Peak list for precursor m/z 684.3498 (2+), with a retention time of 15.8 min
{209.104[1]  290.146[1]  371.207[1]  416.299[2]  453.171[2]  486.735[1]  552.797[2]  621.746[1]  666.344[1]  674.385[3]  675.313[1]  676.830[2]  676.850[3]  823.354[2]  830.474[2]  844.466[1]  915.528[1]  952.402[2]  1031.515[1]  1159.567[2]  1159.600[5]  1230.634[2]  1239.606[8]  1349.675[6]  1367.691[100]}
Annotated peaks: 416.299 y3, 674.385 y5, 915.528 y8, 1159.600 y10, 1230.634 y11, 209.104 b2, 453.171 b4, 823.354 b8, 952.402 b9, 1367.691 prec
Leading candidate: HADEAGLEEIRK
Est. probability: 90%
PTMs: none; Molecular formula: C57H94N18O21; Mass error: +0.7 ppm; Cleavages seen: 6 of 11; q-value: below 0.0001; Protein: GntR-family transcriptional regulator (CCNA_00824, A0A0H3C5M5); Residues: 119-130; Species: Caulobacter vibrioides; Measured neutral mass: 1366.685 Da; Stretches of unproven order: D3-E4, A5-L7, I10-K12

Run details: The sample was prepared from Caulobacter vibrioides NA1000. Conditions of this sample: strain: NA1000; medium: PYE. Proteins were cut into peptides with trypsin. Instrument for these spectra: timsTOF Pro.